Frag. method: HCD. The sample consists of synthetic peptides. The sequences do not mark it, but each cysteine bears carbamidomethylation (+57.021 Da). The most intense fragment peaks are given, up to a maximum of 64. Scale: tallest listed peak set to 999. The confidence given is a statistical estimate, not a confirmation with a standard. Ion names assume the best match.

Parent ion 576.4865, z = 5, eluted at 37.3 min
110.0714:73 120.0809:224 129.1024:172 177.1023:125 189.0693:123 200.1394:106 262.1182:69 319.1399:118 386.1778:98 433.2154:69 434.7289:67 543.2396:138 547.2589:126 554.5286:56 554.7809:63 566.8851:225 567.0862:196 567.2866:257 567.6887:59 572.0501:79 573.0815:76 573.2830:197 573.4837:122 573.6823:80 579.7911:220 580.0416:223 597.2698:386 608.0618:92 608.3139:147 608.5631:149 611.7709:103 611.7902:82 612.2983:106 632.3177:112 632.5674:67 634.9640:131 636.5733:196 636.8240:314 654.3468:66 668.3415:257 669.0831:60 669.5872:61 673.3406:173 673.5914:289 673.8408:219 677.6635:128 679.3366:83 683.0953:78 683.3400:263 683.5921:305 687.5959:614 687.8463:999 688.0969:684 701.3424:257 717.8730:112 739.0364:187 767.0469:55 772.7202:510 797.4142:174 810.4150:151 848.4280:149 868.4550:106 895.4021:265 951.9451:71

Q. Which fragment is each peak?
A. 772.7202 -> y_21+++, 597.2698 -> y_16+++, 895.4021 -> y_16++, 701.3424 -> y_19+++, 120.0809 -> imm(F), 573.2830 -> parent-NH3^5 iso1, 739.0364 -> y_20+++, 810.4150 -> y_22+++, 848.4280 -> b_8, 543.2396 -> y_10++, 634.9640 -> y_17+++, 677.6635 -> y_18+++, 547.2589 -> y_5, 189.0693 -> b_2, 573.4837 -> parent-NH3^5 iso2, 319.1399 -> int GFN, 611.7709 -> y_11++, 386.1778 -> y_7++, 573.6823 -> parent-NH3^5 iso3, 573.0815 -> parent-NH3^5, 110.0714 -> imm(H), 951.9451 -> y_17++, 433.2154 -> y_4

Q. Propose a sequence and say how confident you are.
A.
#1 MGFNLTLAKLPNNELHGQESHNSGNR, probability 0.99

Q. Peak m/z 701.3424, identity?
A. At m/z 701.3424 the ion is y_19+++, which denotes the last 19 residues (AKLPNNELHGQESHNSGNR), charge 3+.